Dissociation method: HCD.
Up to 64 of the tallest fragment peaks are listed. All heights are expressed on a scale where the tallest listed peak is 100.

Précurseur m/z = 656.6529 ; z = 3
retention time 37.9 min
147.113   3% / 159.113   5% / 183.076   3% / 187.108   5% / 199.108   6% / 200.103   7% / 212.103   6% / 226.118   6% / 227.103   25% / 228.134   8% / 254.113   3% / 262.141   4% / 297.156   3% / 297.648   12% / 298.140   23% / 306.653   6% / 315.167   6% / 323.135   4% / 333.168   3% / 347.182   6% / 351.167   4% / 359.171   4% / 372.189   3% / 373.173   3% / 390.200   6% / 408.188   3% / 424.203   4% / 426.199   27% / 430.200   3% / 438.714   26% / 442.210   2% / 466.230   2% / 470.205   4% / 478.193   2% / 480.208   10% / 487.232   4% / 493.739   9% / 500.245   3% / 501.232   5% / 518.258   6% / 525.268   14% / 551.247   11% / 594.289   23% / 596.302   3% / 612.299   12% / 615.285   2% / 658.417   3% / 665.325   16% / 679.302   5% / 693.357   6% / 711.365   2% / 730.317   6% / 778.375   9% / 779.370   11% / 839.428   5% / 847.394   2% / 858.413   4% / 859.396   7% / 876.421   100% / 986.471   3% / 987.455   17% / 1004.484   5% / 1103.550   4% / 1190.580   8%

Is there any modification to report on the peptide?
Yes, this peptide has cyclisation to pyroglutamate on the N-terminus.

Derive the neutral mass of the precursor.
1966.937 Da. Working: subtract the proton mass 1.00728 from the m/z, then multiply by 3.

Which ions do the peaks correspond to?
147.113 = y1, 159.113 = int VS-CO, 183.076 = b2, 187.108 = int VS, 199.108 = int PE-CO, 200.103 = int AQ, 212.103 = int PN, 226.118 = a3, 227.103 = int PE, 228.134 = int QV, 254.113 = b3, 262.141 = y2, 297.156 = int QVS-H2O, 298.140 = int APE, 315.167 = int QVS, 333.168 = y5++, 351.167 = b4, 359.171 = int PNF, 372.189 = y3-H2O, 373.173 = y3-NH3, 390.200 = y3, 426.199 = int PEAQ, 430.200 = y7-NH3++, 438.714 = y7++, 480.208 = b5, 487.232 = int QPNF, 493.739 = y8-H2O++, 500.245 = y4-H2O, 501.232 = y4-NH3, 518.258 = y4, 525.268 = int PEAQV, 551.247 = b6, 612.299 = int PEAQVS, 615.285 = int PNFQQ, 665.325 = y5, 679.302 = b7, 730.317 = int PNFQQD, 778.375 = b8, 779.370 = y6, 847.394 = b9-H2O, 858.413 = y7-H2O, 859.396 = y7-NH3, 876.421 = y7, 986.471 = y8-H2O, 987.455 = y8-NH3, 1004.484 = y8, 1103.550 = y9, 1190.580 = y10

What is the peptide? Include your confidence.
[-17.0265]-QAAPEAQVSVQPNFQQDK, near certain, 99%

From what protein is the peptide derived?
Prostaglandin-H2 D-isomerase (PTGDS, P41222), residues 21 to 38.

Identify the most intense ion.
The annotation at m/z 876.421 is y7, which stands for the last 7 residues (PNFQQDK), charge 1+.